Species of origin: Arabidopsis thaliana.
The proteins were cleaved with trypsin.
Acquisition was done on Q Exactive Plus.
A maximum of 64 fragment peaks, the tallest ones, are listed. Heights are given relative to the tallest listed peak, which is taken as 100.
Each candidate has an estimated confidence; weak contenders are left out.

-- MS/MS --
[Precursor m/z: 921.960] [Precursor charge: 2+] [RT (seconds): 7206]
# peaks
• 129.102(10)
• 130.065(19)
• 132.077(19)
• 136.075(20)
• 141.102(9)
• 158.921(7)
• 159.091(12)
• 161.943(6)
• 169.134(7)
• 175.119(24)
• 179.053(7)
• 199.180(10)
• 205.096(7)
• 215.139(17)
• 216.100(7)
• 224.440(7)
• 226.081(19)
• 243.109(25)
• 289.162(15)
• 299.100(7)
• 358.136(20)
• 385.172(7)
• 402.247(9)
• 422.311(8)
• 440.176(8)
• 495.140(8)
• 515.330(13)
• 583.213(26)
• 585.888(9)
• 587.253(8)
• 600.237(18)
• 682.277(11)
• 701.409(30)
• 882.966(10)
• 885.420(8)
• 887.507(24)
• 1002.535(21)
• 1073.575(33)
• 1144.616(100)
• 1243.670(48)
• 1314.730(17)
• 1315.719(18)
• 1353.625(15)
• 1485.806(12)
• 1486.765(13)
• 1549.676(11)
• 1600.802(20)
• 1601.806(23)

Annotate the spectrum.
159.091 → Imm-W
175.119 → y1
226.081 → b2-NH3
243.109 → b2
289.162 → y2
358.136 → b3
402.247 → y3
515.330 → y4
583.213 → b6-NH3
600.237 → b6
682.277 → b7-NH3
701.409 → y5
887.507 → y7
1002.535 → y8
1073.575 → y9
1144.616 → y10
1243.670 → y11
1314.730 → y12
1600.802 → y15
1601.806 → y15 isotope

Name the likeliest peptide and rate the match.
NQDGNAVAADSVWLLNR [very high, 99%]

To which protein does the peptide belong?
Fe(3+)-Zn(2+) purple acid phosphatase 12 (PAP12, Q38924), residues 440 to 456 (not unique: other genes encoding it, 5).

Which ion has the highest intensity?
Peak at m/z 1144.616, assigned y10: the last 10 residues (AADSVWLLNR), charge 1+.

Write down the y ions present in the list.
y1, y2, y3, y4, y5, y7, y8, y9, y10, y11, y12 and y15.